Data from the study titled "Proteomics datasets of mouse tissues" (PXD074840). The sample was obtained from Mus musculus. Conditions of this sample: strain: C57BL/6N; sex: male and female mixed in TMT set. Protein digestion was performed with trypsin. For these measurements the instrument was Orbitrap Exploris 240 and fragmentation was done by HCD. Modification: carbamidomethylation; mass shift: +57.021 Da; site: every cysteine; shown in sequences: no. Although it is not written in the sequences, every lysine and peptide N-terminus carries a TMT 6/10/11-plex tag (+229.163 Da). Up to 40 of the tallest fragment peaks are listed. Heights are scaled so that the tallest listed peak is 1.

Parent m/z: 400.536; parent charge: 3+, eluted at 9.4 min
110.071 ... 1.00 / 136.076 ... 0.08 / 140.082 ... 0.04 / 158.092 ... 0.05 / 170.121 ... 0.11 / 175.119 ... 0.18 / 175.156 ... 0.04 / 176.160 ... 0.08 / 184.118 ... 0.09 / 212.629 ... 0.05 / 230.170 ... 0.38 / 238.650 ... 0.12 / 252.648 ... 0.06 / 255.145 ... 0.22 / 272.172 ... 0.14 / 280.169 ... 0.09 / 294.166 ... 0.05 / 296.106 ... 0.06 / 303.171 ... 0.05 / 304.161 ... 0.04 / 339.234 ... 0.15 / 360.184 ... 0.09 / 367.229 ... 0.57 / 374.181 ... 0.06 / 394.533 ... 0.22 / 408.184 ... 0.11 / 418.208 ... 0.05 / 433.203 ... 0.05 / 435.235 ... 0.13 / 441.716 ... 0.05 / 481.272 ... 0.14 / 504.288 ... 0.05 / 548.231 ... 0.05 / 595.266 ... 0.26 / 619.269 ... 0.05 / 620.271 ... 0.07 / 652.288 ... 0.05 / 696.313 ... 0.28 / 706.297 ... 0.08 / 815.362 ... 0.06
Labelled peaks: 175.119 -> y1 | 272.172 -> y2 | 435.235 -> y3 | 595.266 -> y4 | 696.313 -> y5 | 367.229 -> b1 | 184.118 -> b1 2+ | 504.288 -> b2 | 252.648 -> b2 2+ | 303.171 -> b3 2+ | 158.092 -> y1-NH3 | 255.145 -> y2-NH3 | 418.208 -> y3-NH3 | 815.362 -> y6-H2O | 408.184 -> y6-H2O 2+ | 294.166 -> b3-H2O 2+ | 374.181 -> b4-H2O 2+ | 339.234 -> a1 | 394.533 -> parent-H2O 3+ | 110.071 -> immonium H | 136.076 -> immonium Y | 230.170 -> whole tag
Putative IDs:
  HHTCYPR [99%]
Modified residues: only the fixed ones; Molecular formula: C49[13C]4H79N16[15N]O13S; Monoisotopic mass: 1198.5869 Da; Intensity explained: 77%; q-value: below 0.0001; From protein: Low-density lipoprotein receptor-related protein 2 (Lrp2, A2ARV4); Protein positions: 262-268; Observed mass: 1198.586 Da; Order not fixed by the main ion series: none
Likely interfering peptide: HGGPADEER, charge 3, m/z 399.53; its peaks: 304.161 -> y2 | 433.203 -> y3 | 481.272 -> b3 | 548.231 -> y4 | 619.269 -> y5